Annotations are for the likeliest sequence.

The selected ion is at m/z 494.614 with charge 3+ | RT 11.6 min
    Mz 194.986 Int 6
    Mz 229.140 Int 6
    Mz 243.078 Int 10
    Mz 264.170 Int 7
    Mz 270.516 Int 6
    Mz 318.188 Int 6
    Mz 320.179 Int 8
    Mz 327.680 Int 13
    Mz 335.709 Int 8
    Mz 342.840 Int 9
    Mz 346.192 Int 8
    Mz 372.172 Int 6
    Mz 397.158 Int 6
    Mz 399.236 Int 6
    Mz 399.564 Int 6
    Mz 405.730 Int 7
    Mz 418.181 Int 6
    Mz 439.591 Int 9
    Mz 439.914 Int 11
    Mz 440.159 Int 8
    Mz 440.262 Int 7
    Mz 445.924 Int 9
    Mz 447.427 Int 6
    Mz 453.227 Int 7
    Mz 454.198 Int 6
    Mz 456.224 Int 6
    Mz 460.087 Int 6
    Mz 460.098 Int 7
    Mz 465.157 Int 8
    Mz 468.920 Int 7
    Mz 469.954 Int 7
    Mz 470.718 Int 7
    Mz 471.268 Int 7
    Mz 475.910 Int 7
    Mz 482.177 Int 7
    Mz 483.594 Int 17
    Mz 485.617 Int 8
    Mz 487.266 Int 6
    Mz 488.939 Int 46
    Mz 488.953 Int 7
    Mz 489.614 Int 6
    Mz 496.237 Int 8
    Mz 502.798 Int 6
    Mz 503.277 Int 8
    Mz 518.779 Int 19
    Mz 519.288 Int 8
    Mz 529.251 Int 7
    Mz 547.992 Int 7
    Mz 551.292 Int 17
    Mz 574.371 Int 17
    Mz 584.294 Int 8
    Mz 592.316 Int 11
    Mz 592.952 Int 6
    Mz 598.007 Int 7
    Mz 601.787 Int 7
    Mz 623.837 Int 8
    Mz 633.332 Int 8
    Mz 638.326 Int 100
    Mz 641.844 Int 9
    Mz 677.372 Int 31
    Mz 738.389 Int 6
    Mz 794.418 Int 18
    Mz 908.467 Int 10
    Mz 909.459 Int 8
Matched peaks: y5 = 638.326, p-17(3+) = 488.939, y12(2+) = 677.372, y9(2+) = 518.779, y7 = 794.418, b5 = 574.371, y4 = 551.292, y10(2+) = 592.316, y8 = 908.467, y11(2+) = 641.844, b6-18(2+) = 335.709, y11-17(2+) = 633.332, internal-VSQR = 471.268, internal-KNGV = 399.236
ID: KAVFKNGVSQRTF
ID confidence: 99%
Molecular formula: C67H108N20O18; Calculated monoisotopic mass: 1480.8150 Da; Backbone bonds with an ion: 8 of 12; Protein's organism: Mus musculus; Observed mass: 1480.820 Da

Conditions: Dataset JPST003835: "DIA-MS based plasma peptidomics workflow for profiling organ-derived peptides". The biological material was derived from Mus musculus. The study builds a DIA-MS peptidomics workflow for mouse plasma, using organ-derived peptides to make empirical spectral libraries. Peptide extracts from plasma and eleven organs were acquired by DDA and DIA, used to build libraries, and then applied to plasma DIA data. The experiment did not involve protease digestion of the sample. MS/MS acquired on timsTOF HT.